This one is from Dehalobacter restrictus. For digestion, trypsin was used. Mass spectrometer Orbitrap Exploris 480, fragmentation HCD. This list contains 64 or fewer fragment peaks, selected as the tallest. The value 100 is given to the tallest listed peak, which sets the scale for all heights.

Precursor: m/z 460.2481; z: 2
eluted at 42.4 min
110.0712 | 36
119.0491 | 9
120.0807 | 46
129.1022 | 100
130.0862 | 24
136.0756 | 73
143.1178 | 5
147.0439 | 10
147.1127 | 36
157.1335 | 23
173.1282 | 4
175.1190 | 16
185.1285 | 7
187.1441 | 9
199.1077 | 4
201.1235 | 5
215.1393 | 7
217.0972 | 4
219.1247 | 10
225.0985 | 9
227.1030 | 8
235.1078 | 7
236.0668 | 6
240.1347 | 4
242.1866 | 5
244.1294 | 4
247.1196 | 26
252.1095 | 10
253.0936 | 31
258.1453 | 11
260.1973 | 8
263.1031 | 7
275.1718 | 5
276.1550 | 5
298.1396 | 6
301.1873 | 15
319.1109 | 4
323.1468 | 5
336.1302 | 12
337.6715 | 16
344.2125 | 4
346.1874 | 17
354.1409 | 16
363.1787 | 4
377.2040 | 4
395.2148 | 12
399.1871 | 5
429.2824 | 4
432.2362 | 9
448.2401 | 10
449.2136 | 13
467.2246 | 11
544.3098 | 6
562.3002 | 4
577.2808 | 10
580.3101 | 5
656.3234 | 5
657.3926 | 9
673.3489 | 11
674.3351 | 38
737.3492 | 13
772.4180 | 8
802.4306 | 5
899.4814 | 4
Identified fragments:
ion	m/z
y1+ +K	147.1127
y3+ +PG	301.1873
y4+ +K	429.2824
y5+ +D	544.3098
y6+ +I	657.3926
y7+ +D	772.4180
b2+ +FD	263.1031
y1-H2O+	129.1022
y1-NH3+	130.0862
a2+	235.1078
imm. F	120.0807
Possible peptides:
* FDIDKPGK, probability 99%
Mods: none | Calculated monoisotopic mass: 918.4811 Da | Precursor error: +0.6 ppm | Explained intensity: 31% | Species: Dehalobacter restrictus | Residues whose order the peaks leave open: P6-G7